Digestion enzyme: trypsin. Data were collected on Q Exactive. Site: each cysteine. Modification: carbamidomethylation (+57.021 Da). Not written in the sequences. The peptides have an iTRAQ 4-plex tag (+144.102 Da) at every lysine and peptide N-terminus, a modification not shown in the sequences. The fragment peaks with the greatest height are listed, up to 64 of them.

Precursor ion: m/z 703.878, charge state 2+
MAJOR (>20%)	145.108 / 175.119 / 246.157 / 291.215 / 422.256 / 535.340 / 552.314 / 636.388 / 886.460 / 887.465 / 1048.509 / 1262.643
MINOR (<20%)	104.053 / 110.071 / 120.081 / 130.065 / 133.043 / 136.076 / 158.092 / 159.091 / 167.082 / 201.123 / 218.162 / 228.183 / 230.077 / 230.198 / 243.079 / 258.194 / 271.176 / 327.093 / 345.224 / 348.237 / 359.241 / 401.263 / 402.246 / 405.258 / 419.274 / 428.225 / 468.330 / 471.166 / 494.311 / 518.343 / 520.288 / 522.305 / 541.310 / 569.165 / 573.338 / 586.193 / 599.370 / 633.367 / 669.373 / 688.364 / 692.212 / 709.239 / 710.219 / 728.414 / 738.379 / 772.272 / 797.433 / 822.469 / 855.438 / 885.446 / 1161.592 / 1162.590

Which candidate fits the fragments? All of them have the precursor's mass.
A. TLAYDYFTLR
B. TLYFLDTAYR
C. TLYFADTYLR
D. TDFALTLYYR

C, namely TLYFADTYLR.

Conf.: almost certain, 99%
Fragment ions:
F immonium 120.081
Y immonium 136.076
cleaved tag 145.108
y1-NH3+ 158.092
y1+ 175.119
a1+ 218.162
b1+ 246.157
y2-NH3+ 271.176
b2+ 359.241
a3+ 494.311
b3+ 522.305
y4+ 552.314
b4+ 669.373
y6+ 738.379
b6+ 855.438
y7+ 885.446
y8+ 1048.509
y9+ 1161.592
y9+ M+1 1162.590